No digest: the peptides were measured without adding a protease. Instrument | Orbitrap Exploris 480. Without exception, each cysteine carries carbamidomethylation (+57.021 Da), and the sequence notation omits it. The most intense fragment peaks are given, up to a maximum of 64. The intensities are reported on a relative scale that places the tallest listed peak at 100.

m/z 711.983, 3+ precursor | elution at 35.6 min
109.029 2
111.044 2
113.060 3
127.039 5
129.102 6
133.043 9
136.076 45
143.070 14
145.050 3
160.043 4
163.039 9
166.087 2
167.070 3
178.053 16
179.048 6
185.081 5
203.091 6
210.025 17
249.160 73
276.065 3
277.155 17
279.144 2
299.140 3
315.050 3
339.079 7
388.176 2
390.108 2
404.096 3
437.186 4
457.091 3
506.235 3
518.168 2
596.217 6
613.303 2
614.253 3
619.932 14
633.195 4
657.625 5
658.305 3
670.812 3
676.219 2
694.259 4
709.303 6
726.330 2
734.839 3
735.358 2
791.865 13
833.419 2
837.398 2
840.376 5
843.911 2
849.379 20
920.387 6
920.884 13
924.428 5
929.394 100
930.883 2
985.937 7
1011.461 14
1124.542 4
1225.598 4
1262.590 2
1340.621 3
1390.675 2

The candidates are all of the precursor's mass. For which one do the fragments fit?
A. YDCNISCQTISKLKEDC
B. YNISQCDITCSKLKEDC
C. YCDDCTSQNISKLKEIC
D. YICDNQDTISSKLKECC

D, namely YICDNQDTISSKLKECC. Number of matched b and y ions: 3 for A, 2 for B, 2 for C and 20 for D.

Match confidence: 99%
Ions assigned: 929.394 is y15^2+, 249.160 is a2, 136.076 is Imm-Y, 849.379 is y14^2+, 277.155 is b2, 1011.461 is y8, 619.932 is y15^3+, 920.884 is y15-NH3^2+, 791.865 is y13^2+, 133.043 is Imm-C(cam), 339.079 is y2, 985.937 is y16^2+, 596.217 is y4, 179.048 is y1, 920.387 is y15-H2O^2+, 709.303 is y5, 924.428 is y7, 840.376 is y14-H2O^2+, 657.625 is y16^3+, 1124.542 is y9, 1225.598 is y10, 437.186 is b3, 1340.621 is y11, 276.065 is int CD, 506.235 is y8^2+, 734.839 is y12^2+, 670.812 is y11^2+, 837.398 is y6, 390.108 is int CDN, 613.303 is y10^2+, 518.168 is int CDNQ, 726.330 is y12-NH3^2+